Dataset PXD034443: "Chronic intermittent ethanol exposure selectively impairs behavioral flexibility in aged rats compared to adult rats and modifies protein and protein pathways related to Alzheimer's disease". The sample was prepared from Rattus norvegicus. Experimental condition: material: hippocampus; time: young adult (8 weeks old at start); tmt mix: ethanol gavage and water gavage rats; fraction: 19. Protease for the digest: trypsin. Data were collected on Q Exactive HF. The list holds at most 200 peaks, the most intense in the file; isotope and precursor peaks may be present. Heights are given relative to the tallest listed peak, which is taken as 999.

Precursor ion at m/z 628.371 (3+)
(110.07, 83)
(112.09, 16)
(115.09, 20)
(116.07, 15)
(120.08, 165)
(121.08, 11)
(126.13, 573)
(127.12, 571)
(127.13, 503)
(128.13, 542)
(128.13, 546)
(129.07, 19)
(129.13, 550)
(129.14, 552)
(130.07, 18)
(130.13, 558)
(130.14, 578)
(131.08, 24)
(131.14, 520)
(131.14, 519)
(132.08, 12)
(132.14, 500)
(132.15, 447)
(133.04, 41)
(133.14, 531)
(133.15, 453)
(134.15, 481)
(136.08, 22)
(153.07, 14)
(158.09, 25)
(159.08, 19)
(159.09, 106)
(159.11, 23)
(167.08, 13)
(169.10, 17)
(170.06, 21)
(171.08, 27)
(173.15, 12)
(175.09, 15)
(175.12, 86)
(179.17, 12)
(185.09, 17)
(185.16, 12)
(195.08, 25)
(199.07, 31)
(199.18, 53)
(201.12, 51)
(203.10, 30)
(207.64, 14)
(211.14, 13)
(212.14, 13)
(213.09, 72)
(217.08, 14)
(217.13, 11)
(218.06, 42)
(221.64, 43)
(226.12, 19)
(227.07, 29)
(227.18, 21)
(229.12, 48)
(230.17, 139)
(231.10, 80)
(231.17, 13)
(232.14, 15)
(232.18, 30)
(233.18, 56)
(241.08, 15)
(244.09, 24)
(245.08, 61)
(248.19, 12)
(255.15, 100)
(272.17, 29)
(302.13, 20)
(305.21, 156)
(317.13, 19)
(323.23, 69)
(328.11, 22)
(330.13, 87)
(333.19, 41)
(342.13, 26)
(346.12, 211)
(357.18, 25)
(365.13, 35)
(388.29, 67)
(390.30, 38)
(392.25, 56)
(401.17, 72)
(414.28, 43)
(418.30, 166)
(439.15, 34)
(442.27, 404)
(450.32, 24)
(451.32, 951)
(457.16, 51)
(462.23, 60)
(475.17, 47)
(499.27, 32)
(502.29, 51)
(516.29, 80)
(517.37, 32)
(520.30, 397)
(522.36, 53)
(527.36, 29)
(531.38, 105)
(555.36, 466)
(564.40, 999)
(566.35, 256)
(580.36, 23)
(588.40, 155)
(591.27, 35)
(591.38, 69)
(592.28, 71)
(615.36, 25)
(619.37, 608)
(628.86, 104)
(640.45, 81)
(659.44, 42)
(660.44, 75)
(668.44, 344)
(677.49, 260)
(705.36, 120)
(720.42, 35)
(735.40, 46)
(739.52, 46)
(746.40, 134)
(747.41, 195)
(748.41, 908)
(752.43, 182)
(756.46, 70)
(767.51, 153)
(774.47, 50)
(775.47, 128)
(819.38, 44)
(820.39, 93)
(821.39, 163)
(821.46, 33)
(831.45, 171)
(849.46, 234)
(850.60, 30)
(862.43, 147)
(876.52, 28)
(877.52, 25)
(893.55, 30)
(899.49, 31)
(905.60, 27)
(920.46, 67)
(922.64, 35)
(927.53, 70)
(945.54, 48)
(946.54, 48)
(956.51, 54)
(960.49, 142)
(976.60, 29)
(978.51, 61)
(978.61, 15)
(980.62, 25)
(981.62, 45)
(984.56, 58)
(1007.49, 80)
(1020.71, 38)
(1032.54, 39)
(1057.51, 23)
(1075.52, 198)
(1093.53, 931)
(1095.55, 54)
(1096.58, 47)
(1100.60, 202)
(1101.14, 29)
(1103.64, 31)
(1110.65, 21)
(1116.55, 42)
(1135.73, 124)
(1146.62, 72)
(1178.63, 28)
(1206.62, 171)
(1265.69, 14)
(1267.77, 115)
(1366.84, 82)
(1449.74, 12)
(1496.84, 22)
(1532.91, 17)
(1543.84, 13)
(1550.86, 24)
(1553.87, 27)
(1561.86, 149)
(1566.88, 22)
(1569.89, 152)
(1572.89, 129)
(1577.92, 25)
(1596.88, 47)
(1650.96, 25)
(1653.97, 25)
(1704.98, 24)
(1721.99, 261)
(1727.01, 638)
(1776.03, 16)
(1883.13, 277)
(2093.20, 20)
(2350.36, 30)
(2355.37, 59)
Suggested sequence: (+304.21)-SQVETEDLILK(+304.21) (secure)
Monoisotopic mass: 1882.0908 Da | Matched intensity: 61% | Cleavages seen: 10 of 10 | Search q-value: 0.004 | Measured neutral mass: 1882.091 Da | Residues whose order the peaks leave open: none
Fragment assignments:
| m/z | ion |
|---|---|
| 564.40 | y2 |
| 451.32 | y1 |
| 1093.53 | b7 |
| 748.41 | b4 |
| 619.37 | b3 |
| 130.14 | reporter |
| 126.13 | reporter |
| 127.12 | reporter |
| 130.13 | reporter |
| 129.14 | reporter |
| 129.13 | reporter |
| 128.13 | reporter |
| 128.13 | reporter |
| 133.14 | reporter |
| 131.14 | reporter |
| 131.14 | reporter |
| 127.13 | reporter |
| 132.14 | reporter |
| 134.15 | reporter |
| 133.15 | reporter |
| 132.15 | reporter |
| 520.30 | b2 |
| 677.49 | y3 |
| 849.46 | b5 |
| 346.12 | TED internal |
| 1075.52 | b7-H2O |
| 831.45 | b5-H2O |
| 1206.62 | b8 |
| 305.21 | tag ion |
| 960.49 | b6-H2O |
| 231.10 | ET internal |
| 213.09 | ET-H2O internal |
| 591.38 | a3 |
| 978.51 | b6 |
| 245.08 | ED internal |
| 392.25 | b1 |
| 199.18 | LI-CO internal |
| 201.12 | VE-CO internal |
| 502.29 | b2-H2O |
| 229.12 | VE internal |
| 475.17 | ETED internal |
| 720.42 | a4 |
| 203.10 | ET-CO internal |
| 227.07 | ED-H2O internal |
| 1178.63 | a8 |
| 905.60 | y5 |
| 357.18 | QVE internal |
| 328.11 | TED-H2O internal |
| 227.18 | LI internal |
| 217.08 | ED-CO internal |